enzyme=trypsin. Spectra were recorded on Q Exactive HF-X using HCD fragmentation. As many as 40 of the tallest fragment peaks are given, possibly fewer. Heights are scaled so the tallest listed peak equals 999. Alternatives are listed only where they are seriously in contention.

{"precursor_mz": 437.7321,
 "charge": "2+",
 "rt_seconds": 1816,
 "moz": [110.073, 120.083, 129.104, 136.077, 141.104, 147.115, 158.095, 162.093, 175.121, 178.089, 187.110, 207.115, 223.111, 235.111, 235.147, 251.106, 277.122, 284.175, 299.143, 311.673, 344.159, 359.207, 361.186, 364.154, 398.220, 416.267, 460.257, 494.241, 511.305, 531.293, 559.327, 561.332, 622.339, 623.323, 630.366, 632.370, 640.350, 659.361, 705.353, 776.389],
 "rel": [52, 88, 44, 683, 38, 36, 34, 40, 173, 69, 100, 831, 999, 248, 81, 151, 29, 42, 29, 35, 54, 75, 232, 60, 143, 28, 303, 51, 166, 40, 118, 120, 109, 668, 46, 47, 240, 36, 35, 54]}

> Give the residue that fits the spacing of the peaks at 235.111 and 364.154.
The spacing of 129.043 matches glutamate (E), whose residue mass is 129.043.

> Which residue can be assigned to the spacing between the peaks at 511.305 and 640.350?
It works out to 129.045, which fits glutamate (E) (residue mass 129.043).

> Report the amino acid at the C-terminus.
K, that is, lysine.

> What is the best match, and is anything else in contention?
SFEIGGHK
Match confidence: confident, 99%

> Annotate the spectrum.
147.115 [y1 +K] | 284.175 [y2 +H] | 398.220 [y4 +GG] | 511.305 [y5 +I] | 640.350 [y6 +E] | 235.111 [b2 +SF] | 364.154 [b3 +E] | 129.104 [y1-H2O] | 622.339 [y6-H2O] | 623.323 [y6-NH3] | 311.673 [y6-H2O^2] | 207.115 [a2] | 277.122 [internal FE] | 110.073 [imm. H] | 120.083 [imm. F]